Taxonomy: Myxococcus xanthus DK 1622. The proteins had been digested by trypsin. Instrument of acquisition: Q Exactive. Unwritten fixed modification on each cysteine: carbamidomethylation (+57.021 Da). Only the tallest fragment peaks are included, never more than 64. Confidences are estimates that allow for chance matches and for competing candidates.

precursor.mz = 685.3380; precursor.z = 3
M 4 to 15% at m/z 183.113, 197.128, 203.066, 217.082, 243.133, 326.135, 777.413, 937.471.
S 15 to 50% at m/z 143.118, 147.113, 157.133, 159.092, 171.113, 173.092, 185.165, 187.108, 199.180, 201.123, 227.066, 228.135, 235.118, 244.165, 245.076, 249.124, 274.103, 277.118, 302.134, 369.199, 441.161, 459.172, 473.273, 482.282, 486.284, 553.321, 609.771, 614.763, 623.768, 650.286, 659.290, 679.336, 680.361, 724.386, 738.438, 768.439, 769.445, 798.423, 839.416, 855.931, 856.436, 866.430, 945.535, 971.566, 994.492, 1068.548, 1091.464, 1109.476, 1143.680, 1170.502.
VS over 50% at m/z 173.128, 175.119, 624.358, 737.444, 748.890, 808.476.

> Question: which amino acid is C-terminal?
The residue is arginine (R).

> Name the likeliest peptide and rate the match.
EDVDVHDGLEHALAALGHR, 0.99

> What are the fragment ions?
175.119 y1, 369.199 y3, 482.282 y4, 553.321 y5, 624.358 y6, 737.444 y7, 808.476 y8, 945.535 y9, 473.273 y9^2, 680.361 y13^2, 748.890 y14^2, 798.423 y15^2, 855.931 y16^2, 245.076 b2, 459.172 b4, 1109.476 b10, 623.768 b11^2, 659.290 b12^2, 227.066 b2-H2O, 326.135 b3-H2O, 441.161 b4-H2O, 1091.464 b10-H2O, 614.763 b11-H2O^2, 650.286 b12-H2O^2, 217.082 a2, 679.336 precursor-H2O^3, 143.118 int. GL-CO, 171.113 int. GL, 243.133 int. LE, 856.436 y16^2 iso1